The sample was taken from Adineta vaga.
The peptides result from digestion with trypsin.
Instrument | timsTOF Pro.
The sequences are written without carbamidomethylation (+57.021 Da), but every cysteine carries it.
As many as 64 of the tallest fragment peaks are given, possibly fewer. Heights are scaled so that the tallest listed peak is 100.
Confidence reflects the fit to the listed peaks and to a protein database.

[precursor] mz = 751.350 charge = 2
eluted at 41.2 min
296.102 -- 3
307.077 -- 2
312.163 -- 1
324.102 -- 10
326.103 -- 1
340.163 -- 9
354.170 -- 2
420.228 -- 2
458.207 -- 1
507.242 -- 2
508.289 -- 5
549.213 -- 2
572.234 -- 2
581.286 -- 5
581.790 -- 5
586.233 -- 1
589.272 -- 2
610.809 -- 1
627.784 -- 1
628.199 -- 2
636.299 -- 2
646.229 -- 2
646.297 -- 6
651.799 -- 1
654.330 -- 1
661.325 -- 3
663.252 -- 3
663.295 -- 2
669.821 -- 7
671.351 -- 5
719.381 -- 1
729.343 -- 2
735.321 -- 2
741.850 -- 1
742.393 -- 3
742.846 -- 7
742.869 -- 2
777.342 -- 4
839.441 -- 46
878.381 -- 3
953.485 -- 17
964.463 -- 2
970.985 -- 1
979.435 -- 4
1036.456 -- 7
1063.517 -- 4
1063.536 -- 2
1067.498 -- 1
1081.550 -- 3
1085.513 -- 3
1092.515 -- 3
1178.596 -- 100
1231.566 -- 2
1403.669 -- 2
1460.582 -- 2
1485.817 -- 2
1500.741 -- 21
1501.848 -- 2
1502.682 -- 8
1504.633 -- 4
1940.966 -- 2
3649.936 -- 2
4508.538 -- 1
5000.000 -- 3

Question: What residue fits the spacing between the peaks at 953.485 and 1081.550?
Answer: The gap comes to 128.065. The residue that fits is glutamine (Q), residue mass 128.059.

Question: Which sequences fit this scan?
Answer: YCPQNPAYGLYR [99%]

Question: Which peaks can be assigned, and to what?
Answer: {"b2": 324.102, "internal PQN": 340.163, "y7++": 420.228, "y4": 508.289, "b4": 549.213, "y10-NH3++": 581.286, "y10-NH3++ isotope": 581.790, "b5-NH3": 646.229, "y5-NH3": 654.330, "b5": 663.252, "y11++": 669.821, "y5": 671.351, "y6": 742.393, "y7": 839.441, "y8": 953.485, "y9": 1081.550, "y10": 1178.596}